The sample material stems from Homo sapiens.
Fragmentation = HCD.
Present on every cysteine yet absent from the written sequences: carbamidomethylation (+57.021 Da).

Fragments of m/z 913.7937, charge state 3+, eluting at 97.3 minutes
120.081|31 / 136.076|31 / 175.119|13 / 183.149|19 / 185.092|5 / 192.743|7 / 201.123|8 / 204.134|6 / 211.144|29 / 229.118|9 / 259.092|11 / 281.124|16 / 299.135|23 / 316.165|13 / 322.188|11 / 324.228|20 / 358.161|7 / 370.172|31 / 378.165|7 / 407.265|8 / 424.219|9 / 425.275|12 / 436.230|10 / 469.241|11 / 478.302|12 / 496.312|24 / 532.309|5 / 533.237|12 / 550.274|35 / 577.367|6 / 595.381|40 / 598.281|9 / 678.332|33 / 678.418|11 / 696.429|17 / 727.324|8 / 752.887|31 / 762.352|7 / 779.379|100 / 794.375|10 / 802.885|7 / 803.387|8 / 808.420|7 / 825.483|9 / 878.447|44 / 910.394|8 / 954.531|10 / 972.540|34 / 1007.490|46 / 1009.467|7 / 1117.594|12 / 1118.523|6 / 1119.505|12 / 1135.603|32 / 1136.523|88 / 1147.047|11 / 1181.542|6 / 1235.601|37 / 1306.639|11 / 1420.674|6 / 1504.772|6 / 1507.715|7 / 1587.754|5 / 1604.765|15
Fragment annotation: y6 (779.379), y9 (1136.523), y8 (1007.490), y7 (878.447), b6 (595.381), y10 (1235.601), y4 (550.274), b9 (972.540), y5 (678.332), b10 (1135.603), internal PSNA (370.172), imm(Y) (136.076), imm(F) (120.081), b2 (211.144), b5 (496.312), internal PSN (299.135), b3 (324.228), a2 (183.149), b7 (696.429), internal PSN-H2O (281.124), y14 (1604.765), y1 (175.119), b5-H2O (478.302), b4 (425.275), y9-NH3 (1119.505), b10-H2O (1117.594), y2 (322.188), y11 (1306.639), b7-H2O (678.418), internal EE (259.092), internal PSNAV (469.241), b9-H2O (954.531), y14-NH3^2+ (794.375), y3 (436.230), internal PSNAVE (598.281), internal VE (229.118), b8-H2O (825.483), internal VT (201.123), y14^2+ M+1 (803.387), b4-H2O (407.265), y13 (1507.715), y14^2+ (802.885), y6-NH3 (762.352), internal TFE (378.165), internal VEE (358.161), b14 (1504.772), y9-H2O (1118.523), b6-H2O (577.367), y12 (1420.674), internal PS (185.092)
Best hit: PLLTAVTFEYPSNAVEEVTQNNFR
P(correct): 99%
Runners-up: none close
Modifications: none; Elemental formula: C123H187N31O40; Precursor error: +1.5 ppm; Intensity explained: 88%; Bond coverage: 21 of 23; Taxon: Homo sapiens; Precursor neutral mass: 2738.359 Da; Order not fixed by the main ion series: P1-L2, F8-E9